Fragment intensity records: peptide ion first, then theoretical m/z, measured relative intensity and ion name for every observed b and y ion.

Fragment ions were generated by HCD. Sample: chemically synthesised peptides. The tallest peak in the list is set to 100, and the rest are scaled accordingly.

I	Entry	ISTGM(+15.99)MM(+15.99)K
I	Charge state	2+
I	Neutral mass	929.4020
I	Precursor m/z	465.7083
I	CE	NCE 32
        n       m/z Intensity assignment
        1   147.113         8        y1
        2   201.123        42        b2
        3   294.148        21        y2
        4   315.126         3     y5^2+
        5   365.650        13     y6^2+
        6   409.166         3     y7^2+
        7   425.189        20        y3
        8   572.224        10        y4
        9   629.246        37        y5
       10   730.293        66        y6
       11   817.325       100        y7

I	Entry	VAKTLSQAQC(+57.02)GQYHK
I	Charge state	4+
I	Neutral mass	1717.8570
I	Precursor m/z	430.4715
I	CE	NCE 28
        n       m/z Intensity assignment
        1   147.113        20        y1
        2   171.113        22        b2
        3   284.172        24        y2
        4   288.150         1     y4^2+
        5   299.208         5        b3
        6   300.689         4     b6^2+
        7   316.661         8     y5^2+
        8   364.719         3     b7^2+
        9   396.677        24     y6^2+
       10   400.255         9        b4
       11   402.849         4    y10^3+
       12   447.235        19        y3
       13   460.706        17     y7^2+
       14   464.267         2     b9^2+
       15   496.224        77     y8^2+
       16   513.340         9        b5
       17   516.924        48    y13^3+
       18   540.603       100    y14^3+
       19   560.254        17     y9^2+
       20   575.294         5        y4
       21   600.372         9        b6
       22   603.770        60    y10^2+
       23   632.315        54        y5
       24   660.312        23    y11^2+
       25   710.836        75    y12^2+
       26   774.883         3    y13^2+
       27   792.346        78        y6
       28   920.404        15        y7
       29   991.441        16        y8
       30  1206.532         6       y10

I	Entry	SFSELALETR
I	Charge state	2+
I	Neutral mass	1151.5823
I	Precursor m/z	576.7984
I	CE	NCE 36
        n       m/z Intensity assignment
        1   175.119        11        y1
        2   235.108        28        b2
        3   276.167        35        y2
        4   322.140         7        b3
        5   405.209        12        y3
        6   451.182         2        b4
        7   518.293        28        y4
        8   564.266         1        b5
        9   589.330        64        y5
       10   702.414        50        y6
       11   831.457        23        y7
       12   918.489       100        y8